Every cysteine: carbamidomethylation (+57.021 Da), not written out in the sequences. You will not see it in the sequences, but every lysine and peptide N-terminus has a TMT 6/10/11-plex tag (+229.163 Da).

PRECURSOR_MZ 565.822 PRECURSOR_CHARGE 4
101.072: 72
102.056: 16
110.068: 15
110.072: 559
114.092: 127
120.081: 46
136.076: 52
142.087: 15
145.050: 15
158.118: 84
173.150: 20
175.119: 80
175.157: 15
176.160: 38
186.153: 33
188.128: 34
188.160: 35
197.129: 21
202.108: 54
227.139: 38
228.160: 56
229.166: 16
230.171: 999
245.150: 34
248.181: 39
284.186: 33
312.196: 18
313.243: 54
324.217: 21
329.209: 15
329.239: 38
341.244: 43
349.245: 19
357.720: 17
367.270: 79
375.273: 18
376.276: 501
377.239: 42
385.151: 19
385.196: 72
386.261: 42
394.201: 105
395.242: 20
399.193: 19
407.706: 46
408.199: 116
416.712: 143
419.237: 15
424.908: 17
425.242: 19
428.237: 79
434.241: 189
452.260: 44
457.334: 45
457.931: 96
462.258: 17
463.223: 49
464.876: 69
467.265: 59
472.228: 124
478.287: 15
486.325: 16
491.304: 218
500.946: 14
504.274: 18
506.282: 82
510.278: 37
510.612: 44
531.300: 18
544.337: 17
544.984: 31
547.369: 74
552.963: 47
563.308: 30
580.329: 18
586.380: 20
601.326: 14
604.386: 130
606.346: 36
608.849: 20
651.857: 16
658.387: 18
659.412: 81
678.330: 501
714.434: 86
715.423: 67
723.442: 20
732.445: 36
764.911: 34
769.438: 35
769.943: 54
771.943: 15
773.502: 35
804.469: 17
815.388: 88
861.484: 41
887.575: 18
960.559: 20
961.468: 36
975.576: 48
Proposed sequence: FEGDHQKVEQLDK, 0.99
Calculated monoisotopic mass: 2259.2468 Da; Explained intensity: 64%; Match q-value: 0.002; Protein: Adenylosuccinate lyase (Adsl, P54822); Residues: 212-224; Organism: Mus musculus; Precursor neutral mass: 2259.259 Da; Termini: one end was not made by the enzyme
Marked peaks:
  230.17 cleaved tag
  110.07 imm. H
  376.28 y1
  678.33 b4
  491.30 y2
  434.24 b7+++
  604.39 y3
  472.23 b6++
  408.20 b5++
  815.39 b5
  714.43 y4-H2O
  506.28 b2
  659.41 y7++
  101.07 imm. Q
  715.42 y4-NH3
  467.27 b8+++
  463.22 b6-H2O++
  552.96 b10+++
  120.08 imm. F
  457.33 int. KV
  510.61 b9+++ M+1
  377.24 b1
  861.48 y5
  510.28 b9+++
  732.45 y4
  764.91 b9++
  563.31 b3
  586.38 y3-H2O
  723.44 y8++
  960.56 y6
  349.25 a1
  399.19 b5-H2O++
  357.72 y4-H2O++
  486.33 int. QK
  102.06 imm. E
  478.29 a2

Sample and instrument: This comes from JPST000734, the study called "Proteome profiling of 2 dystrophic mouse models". This one is from Mus musculus. Experimental condition: strain: C57BL/6 background; material: tibialis anterior muscle; health: mixed: healthy and Duchenne muscular dystrophy models; time: 16 weeks of age; multiplexed genotypes: wild type, mdx, mdx52 (3 mice each); fraction: IEF fraction 64. Enzymatic digestion was performed using trypsin. How were the spectra acquired? On Q Exactive, using HCD.